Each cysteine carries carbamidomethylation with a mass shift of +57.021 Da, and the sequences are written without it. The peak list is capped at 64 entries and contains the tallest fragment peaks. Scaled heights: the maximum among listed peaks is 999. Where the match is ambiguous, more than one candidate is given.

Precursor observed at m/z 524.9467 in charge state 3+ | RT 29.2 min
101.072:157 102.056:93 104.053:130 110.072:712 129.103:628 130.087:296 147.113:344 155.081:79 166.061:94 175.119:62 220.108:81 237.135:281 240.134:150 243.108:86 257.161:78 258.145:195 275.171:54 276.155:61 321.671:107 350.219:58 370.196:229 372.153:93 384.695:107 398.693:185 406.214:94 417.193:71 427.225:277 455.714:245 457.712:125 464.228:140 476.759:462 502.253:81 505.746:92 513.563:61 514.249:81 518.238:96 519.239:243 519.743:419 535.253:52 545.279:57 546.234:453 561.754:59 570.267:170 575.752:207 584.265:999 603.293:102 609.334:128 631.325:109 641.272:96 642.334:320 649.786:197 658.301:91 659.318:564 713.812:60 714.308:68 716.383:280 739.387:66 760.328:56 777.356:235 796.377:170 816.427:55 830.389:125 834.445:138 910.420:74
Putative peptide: GPAPPKASGAPPGGQQR (confidence 0.75)
Peak labels:
mz,ion
101.072,immonium Q
155.081,b2
175.119,y1
321.671,y6^2
370.196,y7^2
545.279,y5
642.334,y6
739.387,y7
816.427,b10-H2O
834.445,b10

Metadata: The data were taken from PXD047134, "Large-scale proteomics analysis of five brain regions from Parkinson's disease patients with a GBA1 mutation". Material from Homo sapiens was analysed. Recorded for this sample: material: brain tissue; clinical group: idiopathic Parkinson's disease. Proteins were subjected to digestion with trypsin. Fragmentation by HCD; spectra measured on Q Exactive HF.